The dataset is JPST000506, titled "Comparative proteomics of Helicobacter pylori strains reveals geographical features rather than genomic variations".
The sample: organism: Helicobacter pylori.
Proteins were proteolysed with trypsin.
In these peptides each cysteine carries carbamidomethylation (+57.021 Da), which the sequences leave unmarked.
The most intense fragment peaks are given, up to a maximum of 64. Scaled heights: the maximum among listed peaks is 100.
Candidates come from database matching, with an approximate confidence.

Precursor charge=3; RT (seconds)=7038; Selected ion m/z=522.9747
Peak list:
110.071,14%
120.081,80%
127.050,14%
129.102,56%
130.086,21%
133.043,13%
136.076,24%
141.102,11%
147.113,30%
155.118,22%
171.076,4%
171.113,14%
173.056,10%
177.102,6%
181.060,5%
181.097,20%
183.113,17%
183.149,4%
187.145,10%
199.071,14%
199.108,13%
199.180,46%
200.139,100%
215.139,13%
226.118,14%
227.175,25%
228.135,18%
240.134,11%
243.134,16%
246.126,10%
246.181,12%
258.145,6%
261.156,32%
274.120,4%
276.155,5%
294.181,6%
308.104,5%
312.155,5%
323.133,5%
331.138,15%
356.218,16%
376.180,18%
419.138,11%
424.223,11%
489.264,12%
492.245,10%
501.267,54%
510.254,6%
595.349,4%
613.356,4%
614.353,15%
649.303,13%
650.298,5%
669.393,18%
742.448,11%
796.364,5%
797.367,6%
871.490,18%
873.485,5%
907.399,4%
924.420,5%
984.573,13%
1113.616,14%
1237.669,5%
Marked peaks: 147.11 is y1 +K; 276.16 is y2 +E; 501.27 is y4 +PQ; 614.35 is y5 +L; 742.45 is y6 +K; 871.49 is y7 +E; 984.57 is y8 +I; 1113.62 is y9 +E; 228.14 is b2 +NI; 129.10 is y1-H2O; 130.09 is y1-NH3; 258.15 is y2-H2O; 200.14 is a2; 356.22 is internal LIE
First choice: NILIEIEKLPQEK
Probability: 99%
Competing matches: none
Calculated monoisotopic mass: 1565.9029 Da | Matched intensity: 36% | Backbone bonds with an ion: 9 of 12 | Precursor neutral mass: 1565.902 Da